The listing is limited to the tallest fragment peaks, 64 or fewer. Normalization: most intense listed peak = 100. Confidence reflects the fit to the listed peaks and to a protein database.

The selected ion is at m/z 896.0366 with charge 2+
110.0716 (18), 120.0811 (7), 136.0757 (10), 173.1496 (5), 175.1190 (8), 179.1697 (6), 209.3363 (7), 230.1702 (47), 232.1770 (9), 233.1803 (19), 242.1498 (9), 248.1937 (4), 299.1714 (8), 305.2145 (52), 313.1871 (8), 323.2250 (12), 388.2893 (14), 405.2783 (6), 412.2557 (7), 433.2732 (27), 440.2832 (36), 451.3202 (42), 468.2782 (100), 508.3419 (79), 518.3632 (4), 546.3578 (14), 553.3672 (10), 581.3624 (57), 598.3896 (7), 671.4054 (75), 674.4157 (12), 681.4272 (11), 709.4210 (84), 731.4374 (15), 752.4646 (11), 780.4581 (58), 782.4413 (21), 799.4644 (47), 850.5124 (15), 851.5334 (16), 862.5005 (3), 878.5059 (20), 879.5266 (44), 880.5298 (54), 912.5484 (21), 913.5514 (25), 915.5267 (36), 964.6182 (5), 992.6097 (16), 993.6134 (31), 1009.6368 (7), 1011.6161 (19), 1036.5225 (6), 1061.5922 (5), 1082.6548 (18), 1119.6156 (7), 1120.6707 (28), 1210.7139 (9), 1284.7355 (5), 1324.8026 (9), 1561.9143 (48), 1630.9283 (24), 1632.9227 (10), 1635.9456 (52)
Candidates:
* (+304.21)-YLQAVIQYGK(+304.21): 99%
Modified residues: a TMTpro tag on the N-terminus and a TMTpro tag on K10
Theoretical neutral mass: 1790.0588 Da
Precursor error: -0.1 ppm
Explained intensity: 60%
Taxon: Python bivittatus
Neutral mass: 1790.059 Da
Interpreted peaks: 451.3202 = y1 +K(+304.21), 508.3419 = y2 +G, 671.4054 = y3 +Y, 799.4644 = y4 +Q, 912.5484 = y5 +I, 1011.6161 = y6 +V, 1082.6548 = y7 +A, 1210.7139 = y8 +Q, 468.2782 = b1 +(+304.21)-Y, 581.3624 = b2 +L, 709.4210 = b3 +Q, 780.4581 = b4 +A, 879.5266 = b5 +V, 992.6097 = b6 +I, 1120.6707 = b7 +Q, 782.4413 = y4-NH3, 862.5005 = b5-NH3, 440.2832 = a1, 553.3672 = a2, 681.4272 = a3, 752.4646 = a4, 851.5334 = a5, 964.6182 = a6, 242.1498 = LQ internal, 299.1714 = QAV internal, 313.1871 = LQA internal, 412.2557 = LQAV internal, 136.0757 = immonium Y, 305.2145 = tag ion

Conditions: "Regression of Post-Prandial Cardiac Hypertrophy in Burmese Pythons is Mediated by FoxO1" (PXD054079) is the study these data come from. The sample is from Python bivittatus. Digestion enzyme: trypsin. Instrument | Q Exactive HF-X. Multiply charged fragments may be listed at their singly charged m/z, since the data were charge-deconvoluted.